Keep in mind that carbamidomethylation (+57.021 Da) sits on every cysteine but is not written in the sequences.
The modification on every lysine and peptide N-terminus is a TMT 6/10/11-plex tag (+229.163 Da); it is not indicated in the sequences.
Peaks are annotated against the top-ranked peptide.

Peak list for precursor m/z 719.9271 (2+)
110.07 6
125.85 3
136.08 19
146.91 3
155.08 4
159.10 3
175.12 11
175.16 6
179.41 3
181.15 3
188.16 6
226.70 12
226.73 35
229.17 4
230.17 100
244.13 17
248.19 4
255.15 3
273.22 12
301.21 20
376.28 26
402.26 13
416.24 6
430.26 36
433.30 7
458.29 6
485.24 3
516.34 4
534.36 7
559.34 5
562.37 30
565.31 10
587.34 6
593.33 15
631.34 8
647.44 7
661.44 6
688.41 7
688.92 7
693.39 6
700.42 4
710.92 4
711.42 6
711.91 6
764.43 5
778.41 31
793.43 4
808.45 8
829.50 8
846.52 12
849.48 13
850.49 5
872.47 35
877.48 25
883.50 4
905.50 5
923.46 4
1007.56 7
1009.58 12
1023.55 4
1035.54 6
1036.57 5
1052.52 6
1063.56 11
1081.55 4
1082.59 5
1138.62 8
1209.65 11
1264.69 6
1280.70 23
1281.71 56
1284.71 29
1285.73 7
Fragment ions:
376.28	y(1)+
562.37	y(2)+
661.44	y(3)+
846.52	y(5)+
1009.58	y(6)+
1138.62	y(7)+
301.21	b(1)+
430.26	b(2)+
593.33	b(3)+
778.41	b(5)+
877.48	b(6)+
1063.56	b(7)+
829.50	y(5)-NH3+
273.22	a(1)+
402.26	a(2)+
849.48	a(6)+
710.92	parent-H2O++
711.42	parent-NH3++
136.08	immonium Y
159.10	immonium W
230.17	cleaved tag
850.49	a(6)+ iso1
Match: AEYQGVWK (0.99)
Modified residues: only the fixed ones | Chemical formula: C62[13C]8H105N13[15N]2O17 | Calculated monoisotopic mass: 1437.8022 Da | Share of listed intensity explained: 48% | Bond coverage: 6 of 7 | Neutral mass: 1437.840 Da | Order taken from the database: Q4-G5

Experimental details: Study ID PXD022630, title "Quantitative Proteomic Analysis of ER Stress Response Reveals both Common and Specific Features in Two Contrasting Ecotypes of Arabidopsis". The biological material was derived from Arabidopsis thaliana. Whole 9-day-old seedlings treated 12 h with 5 µg/mL tunicamycin or untreated; urea lysis, TCA precipitation, trypsin digestion, TMT labelling, high-pH reverse-phase fractionation, nanoLC-MS/MS on Q Exactive Plus. Experimental condition: material: whole seedlings. The protease used was trypsin. Note that fragmentation was by HCD.